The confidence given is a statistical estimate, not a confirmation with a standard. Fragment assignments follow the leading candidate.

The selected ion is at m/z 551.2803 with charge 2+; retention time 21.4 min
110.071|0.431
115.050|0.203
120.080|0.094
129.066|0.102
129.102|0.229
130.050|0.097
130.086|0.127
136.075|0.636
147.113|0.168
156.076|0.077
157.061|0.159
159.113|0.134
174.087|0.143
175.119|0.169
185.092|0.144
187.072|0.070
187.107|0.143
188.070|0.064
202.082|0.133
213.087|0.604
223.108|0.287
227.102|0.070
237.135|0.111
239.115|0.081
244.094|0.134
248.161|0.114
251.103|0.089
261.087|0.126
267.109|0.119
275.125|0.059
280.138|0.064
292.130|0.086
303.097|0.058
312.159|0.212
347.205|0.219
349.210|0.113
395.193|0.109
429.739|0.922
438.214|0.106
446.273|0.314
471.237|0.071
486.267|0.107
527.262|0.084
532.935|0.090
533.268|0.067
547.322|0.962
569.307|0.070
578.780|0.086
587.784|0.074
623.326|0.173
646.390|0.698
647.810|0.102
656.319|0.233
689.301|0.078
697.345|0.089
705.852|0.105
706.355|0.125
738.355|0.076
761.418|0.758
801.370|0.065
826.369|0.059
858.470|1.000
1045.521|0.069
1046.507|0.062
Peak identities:
b2 115.050
y1 175.119
int(PD-CO) 185.092
int(GE) 187.072
int(PD) 213.087
int(EP) 227.102
b3 244.094
int(PDV) 312.159
y3 347.205
y8^2 429.739
y4 446.273
y5 547.322
y6 646.390
y7 761.418
y8 858.470
Match: GGEPDVTVTAR
Estimated confidence: 99%
Not ruled out: none
Modifications: none | Matched intensity: 51% | Bonds covered: 8 of 10 | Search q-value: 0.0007 | Measured neutral mass: 1100.546 Da

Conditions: This sample is of Drosophila melanogaster origin. Sample conditions: strain: Schneider 2 (S2) cells; material: cultured cells; medium: Sf-900II serum-free medium. The peptides result from digestion with trypsin.